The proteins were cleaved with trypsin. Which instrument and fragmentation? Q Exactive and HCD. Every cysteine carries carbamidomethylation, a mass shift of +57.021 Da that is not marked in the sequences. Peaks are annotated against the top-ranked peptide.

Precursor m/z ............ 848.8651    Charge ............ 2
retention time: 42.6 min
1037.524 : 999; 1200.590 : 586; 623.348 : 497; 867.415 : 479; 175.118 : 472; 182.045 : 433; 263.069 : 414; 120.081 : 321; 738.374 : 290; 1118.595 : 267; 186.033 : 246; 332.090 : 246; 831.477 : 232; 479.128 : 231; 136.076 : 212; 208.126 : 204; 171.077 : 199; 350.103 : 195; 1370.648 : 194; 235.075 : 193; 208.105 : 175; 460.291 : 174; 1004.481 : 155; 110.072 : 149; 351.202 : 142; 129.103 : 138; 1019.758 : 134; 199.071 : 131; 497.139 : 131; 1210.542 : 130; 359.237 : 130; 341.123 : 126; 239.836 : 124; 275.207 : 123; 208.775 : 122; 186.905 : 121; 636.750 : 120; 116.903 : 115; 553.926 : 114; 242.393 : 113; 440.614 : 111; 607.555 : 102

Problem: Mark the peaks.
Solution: y1 175.118; y3 359.237; y4 460.291; y5 623.348; y6 738.374; y7 867.415; y9 1037.524; y10 1200.590; b2 263.069; b3 350.103; b4 497.139; y12-CH4SO 1370.648; b2-CH4SO 199.071; b3-H2O 332.090; b4-H2O 479.128; a2 235.075; Y immonium 136.076

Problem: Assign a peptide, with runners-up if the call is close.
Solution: {"DM(+15.99)SM(+15.99)YGLEDYTAIR": 0.99}

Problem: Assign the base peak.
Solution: mz=1037.524; ion=y9; description=the last 9 residues (GLEDYTAIR), charge 1+

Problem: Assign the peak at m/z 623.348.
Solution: m/z: 623.348 | Ion: y5 | Description: the last 5 residues (YTAIR), charge 1+

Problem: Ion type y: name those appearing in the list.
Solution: y1, y3, y4, y5, y6, y7, y9 and y10.

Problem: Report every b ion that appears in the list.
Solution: b2, b3 and b4.